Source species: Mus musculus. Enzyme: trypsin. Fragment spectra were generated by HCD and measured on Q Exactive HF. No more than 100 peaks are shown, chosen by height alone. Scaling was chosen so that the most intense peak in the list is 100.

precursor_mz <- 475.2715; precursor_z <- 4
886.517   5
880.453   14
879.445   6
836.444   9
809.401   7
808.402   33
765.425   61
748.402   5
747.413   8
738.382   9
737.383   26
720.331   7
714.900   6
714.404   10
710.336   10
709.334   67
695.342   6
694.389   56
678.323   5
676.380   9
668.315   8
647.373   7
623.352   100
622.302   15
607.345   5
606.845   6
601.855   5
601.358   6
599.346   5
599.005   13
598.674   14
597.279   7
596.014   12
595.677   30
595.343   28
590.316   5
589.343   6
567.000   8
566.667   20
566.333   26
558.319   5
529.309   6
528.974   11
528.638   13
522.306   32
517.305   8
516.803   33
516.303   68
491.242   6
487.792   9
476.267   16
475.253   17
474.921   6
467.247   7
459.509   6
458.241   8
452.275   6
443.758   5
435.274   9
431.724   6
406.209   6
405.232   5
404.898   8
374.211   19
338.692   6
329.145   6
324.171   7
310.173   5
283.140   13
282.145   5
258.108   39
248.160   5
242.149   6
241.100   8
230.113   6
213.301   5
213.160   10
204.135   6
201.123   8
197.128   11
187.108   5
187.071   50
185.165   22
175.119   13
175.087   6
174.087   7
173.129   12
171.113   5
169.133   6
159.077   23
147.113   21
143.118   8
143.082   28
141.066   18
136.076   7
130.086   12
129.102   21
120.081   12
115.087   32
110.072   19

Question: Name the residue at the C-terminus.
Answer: Arginine, written R.

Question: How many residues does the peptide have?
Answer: Residues: 18.

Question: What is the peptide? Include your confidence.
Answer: NSLRPEGLGASRTILASR
How sure: 99%
Other contenders: none in contention

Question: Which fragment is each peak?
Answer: y1 = 175.119, y8^2+ = 452.275, y9^2+ = 487.792, y10^2+ = 516.303, y12^2+ = 601.358, y14^2+ = 714.404, y15^3+ = 528.638, y16^3+ = 566.333, y17^3+ = 595.343, y8-17 = 886.517, y8-17^2+ = 443.758, a2 = 174.087, y10^2+ isotope = 516.803, y10^2+ 2nd isotope = 517.305, y15^3+ isotope = 528.974, y15^3+ 2nd isotope = 529.309, y16^3+ isotope = 566.667, y16^3+ 2nd isotope = 567.000, y17^3+ isotope = 595.677, y17^3+ 2nd isotope = 596.014, y12^2+ isotope = 601.855, y14^2+ isotope = 714.900

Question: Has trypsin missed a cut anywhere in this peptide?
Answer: Missed after R12; count 1.